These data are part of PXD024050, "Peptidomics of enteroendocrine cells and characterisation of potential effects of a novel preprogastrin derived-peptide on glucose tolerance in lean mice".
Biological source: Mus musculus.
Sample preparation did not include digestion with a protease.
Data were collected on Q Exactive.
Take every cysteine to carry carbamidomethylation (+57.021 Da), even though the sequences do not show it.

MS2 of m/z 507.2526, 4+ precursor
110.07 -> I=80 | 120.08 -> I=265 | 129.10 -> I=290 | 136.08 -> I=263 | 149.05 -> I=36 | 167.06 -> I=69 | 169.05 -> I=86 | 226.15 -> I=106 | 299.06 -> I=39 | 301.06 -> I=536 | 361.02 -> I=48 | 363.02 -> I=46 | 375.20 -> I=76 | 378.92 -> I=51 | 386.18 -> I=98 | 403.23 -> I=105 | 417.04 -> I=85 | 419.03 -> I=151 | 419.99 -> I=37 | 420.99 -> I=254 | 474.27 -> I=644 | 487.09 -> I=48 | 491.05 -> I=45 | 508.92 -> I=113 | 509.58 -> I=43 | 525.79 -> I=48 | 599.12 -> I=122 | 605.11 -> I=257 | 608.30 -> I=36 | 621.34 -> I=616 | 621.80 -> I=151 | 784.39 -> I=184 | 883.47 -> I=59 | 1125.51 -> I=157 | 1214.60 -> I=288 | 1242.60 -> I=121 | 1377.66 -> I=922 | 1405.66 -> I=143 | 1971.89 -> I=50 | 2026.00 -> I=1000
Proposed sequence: PKCPKCDKEVYFAERV (prob. 90%)
Intensity explained: 53%
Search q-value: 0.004
Protein's organism: Mus musculus
Assignments: 120.08 = imm F | 136.08 = imm Y | 226.15 = b2 | 386.18 = b3 | 403.23 = y3 | 474.27 = y4 | 621.34 = y5 | 621.80 = b10^2 | 784.39 = y6 | 883.47 = y7 | 1125.51 = b9-H2O | 1214.60 = a10 | 1242.60 = b10 | 1377.66 = a11 | 1405.66 = b11